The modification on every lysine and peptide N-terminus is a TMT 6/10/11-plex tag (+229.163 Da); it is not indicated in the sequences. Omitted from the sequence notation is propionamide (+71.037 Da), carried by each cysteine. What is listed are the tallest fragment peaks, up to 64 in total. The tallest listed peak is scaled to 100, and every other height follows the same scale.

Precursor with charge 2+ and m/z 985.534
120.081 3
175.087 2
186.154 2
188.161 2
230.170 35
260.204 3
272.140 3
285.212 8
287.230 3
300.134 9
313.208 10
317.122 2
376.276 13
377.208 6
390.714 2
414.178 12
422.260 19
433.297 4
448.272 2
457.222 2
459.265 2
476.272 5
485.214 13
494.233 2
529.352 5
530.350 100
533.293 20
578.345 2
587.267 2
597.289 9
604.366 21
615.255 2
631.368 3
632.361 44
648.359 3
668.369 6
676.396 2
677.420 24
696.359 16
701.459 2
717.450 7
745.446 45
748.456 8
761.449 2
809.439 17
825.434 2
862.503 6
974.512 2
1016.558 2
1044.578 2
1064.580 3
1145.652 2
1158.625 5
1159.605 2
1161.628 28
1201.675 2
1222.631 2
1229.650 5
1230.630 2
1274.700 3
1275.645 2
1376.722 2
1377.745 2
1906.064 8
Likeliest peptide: M(+15.99)YGVLPW(+15.99)NAFPGK
Reliability: 0.75
What each peak is: 120.08: immonium F; 230.17: intact tag; 272.14: int PW(+15.99)-CO; 300.13: int PW(+15.99); 376.28: y1; 377.21: b1; 414.18: int PW(+15.99)N; 433.30: y2; 476.27: b2-CH4SO; 485.21: int PW(+15.99)NA; 530.35: y3; 533.29: b3-CH4SO; 597.29: b3; 632.36: b4-CH4SO; 668.37: a4; 677.42: y4; 696.36: b4; 745.45: b5-CH4SO; 748.46: y5; 809.44: b5; 862.50: y6; 1044.58: b7-CH4SO; 1064.58: y7; 1161.63: y8; 1222.63: b8; 1229.65: b9-CH4SO; 1274.70: y9; 1275.65: b9-H2O; 1376.72: b10-CH4SO

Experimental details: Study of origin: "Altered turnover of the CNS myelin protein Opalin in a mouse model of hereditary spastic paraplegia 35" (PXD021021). Organism: Mus musculus. The study asks how loss of fatty acid 2-hydroxylase (FA2H), the cause of spastic paraplegia 35, changes the protein make-up of central nervous system myelin. Brain myelin from wild-type and FA2H knockout mice aged 6, 13 and 17 months was compared by TMT-labelled quantitative proteomics. Sample details: material: brain myelin; mixed conditions: wild type and FA2H knockout at 6, 13 and 17 months. The digestion used trypsin. Acquisition instrument: LTQ Orbitrap Velos. Note that fragments of known charge are reported as if singly charged.